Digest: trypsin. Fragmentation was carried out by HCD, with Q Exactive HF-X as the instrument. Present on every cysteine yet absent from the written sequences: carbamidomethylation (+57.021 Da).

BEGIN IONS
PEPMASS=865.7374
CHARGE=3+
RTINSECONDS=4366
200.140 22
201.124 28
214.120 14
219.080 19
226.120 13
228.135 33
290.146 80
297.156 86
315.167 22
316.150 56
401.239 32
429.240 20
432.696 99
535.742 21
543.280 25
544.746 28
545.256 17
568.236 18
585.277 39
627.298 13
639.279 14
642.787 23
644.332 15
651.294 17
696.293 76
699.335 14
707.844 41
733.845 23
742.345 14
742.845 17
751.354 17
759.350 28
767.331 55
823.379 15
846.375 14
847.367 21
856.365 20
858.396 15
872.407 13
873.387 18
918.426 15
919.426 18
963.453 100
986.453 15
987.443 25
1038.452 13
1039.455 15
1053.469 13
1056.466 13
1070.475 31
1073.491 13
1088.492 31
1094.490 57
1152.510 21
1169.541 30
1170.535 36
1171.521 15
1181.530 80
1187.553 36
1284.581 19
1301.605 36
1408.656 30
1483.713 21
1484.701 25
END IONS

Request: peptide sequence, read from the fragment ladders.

At charge 3+, a precursor m/z of 865.7374 gives a neutral mass of 2594.190 Da.

y series, read from the C-terminus, starting from water plus a proton (19.018):
y2 290.146: +271.128 = a gap (could be D + R, in either order)
y4 568.236: +278.090 = a gap (could be D + Y, or F + M, or M + M(+15.99), in either order)
y5 639.279: +71.043 = A
y6 696.293: +57.014 = G
y7 767.331: +71.038 = A
y9 963.453: +196.122 = a gap (could be P + V, in either order)
y10 1094.490: +131.037 = M
y11 1181.530: +87.040 = S
y13 1408.656: +227.126 = a gap (could be A + R, or L/I + N, or Q + V, in either order)
Delta mass, final y ion to intact peptide (MH+): 1186.54 = a gap, left open

Beginning at a proton (1.007), read the b ions from the N-terminus:
b2 201.124: +200.117 = a gap (could be L/I + S, or T + V, in either order)
b3 316.150: +115.026 = D
b4 429.240: +113.090 = L/I
b5 543.280: +114.040 = N
b6 644.332: +101.052 = T
b7 759.350: +115.018 = D
b8 873.387: +114.037 = N
b9 987.443: +114.056 = N
b10 1088.492: +101.049 = T
b11 1187.553: +99.061 = V
b12 1301.605: +114.052 = N

b 1301.605 plus y 1181.530 differs from the neutral mass plus two protons by 113.07 = L/I

From these steps alone: {200.117}DLNTDNNTVNLSM{196.122}AGA{278.090}{271.128}. L = Leu or Ile.

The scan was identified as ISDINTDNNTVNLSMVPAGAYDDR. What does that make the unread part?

200.117 = IS (calculated 200.116)
196.122 = VP (calculated 196.121)
278.090 = YD (calculated 278.090)
271.128 = DR (calculated 271.128)
Peptide mass: 2594.192 Da (calculated).

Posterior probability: 99%
Fragment ions:
963.453: y9
432.696: y8++
297.156: int. PAGA
1181.530: y11
290.146: y2
696.293: y6
1094.490: y10
316.150: b3
767.331: y7
1301.605: b12
1170.535: b11-NH3
1187.553: b11
228.135: int. IN
401.239: a4
1088.492: b10
1070.475: b10-H2O
1408.656: y13
1169.541: b11-H2O
201.124: b2
759.350: b7
543.280: b5
1484.701: b14-NH3
987.443: b9
315.167: int. NTV
200.140: int. IN-CO
847.367: y8-NH3
1483.713: b14-H2O
429.240: b4
856.365: b8-NH3
219.080: int. SM
1284.581: b12-NH3
873.387: b8
568.236: y4
644.332: b6
214.120: int. VN
639.279: y5
846.375: y8-H2O
627.298: b6-NH3
226.120: int. PAG